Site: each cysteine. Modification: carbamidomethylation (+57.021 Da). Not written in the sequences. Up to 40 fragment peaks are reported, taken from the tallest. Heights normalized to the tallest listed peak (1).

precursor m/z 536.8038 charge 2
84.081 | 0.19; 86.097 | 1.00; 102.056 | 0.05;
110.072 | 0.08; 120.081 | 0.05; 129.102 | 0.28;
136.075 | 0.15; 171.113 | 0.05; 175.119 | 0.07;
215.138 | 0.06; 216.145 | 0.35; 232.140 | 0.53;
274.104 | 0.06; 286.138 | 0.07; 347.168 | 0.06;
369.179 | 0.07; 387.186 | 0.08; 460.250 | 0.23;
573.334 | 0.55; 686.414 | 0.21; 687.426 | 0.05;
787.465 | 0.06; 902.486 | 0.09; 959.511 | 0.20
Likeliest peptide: LGDTLLIDGR, 99%
Modifications: none | Elemental formula: C46H81N13O16 | Error: +0.6 ppm | Matched intensity: 74% | Precursor neutral mass: 1071.593 Da
Assigned peaks:
  86.10 immonium L/I
  171.11 b2
  175.12 y1
  215.14 TL internal
  232.14 y2
  274.10 GDT internal
  286.14 b3
  347.17 y3
  369.18 b4-H2O
  387.19 b4
  460.25 y4
  573.33 y5
  686.41 y6
  787.47 y7
  902.49 y8
  959.51 y9

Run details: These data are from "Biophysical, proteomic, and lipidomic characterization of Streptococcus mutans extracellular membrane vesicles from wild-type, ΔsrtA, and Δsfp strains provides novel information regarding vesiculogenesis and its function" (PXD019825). Sampled organism(s): Streptococcus mutans serotype C. The sample: material: cytoplasmic membrane; medium: Terleckyj defined medium; genotype: sfp deletion. The digestion used trypsin. The mass spectrometer was Q Exactive HF.